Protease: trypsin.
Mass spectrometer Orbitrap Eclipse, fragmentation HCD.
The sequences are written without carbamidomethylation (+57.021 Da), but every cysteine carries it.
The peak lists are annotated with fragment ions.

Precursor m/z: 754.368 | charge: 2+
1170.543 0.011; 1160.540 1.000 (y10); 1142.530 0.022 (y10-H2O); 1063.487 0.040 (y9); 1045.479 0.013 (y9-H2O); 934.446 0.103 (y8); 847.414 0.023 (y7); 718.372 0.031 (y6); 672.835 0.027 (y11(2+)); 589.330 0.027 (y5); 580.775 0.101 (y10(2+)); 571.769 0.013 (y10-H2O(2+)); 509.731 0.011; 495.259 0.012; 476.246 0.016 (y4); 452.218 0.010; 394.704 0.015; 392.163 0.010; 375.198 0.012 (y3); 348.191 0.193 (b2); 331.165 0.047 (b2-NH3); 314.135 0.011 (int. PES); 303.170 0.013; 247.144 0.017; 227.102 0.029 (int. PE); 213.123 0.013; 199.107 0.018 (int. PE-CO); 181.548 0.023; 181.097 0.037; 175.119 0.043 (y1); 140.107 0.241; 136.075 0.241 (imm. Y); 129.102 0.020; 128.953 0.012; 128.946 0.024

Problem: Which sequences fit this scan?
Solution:
1. YK[Propionyl]PESEELTAER - highly likely, 90%

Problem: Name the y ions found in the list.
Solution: y1, y3, y4, y5, y6, y7, y8, y9, y10 and y11.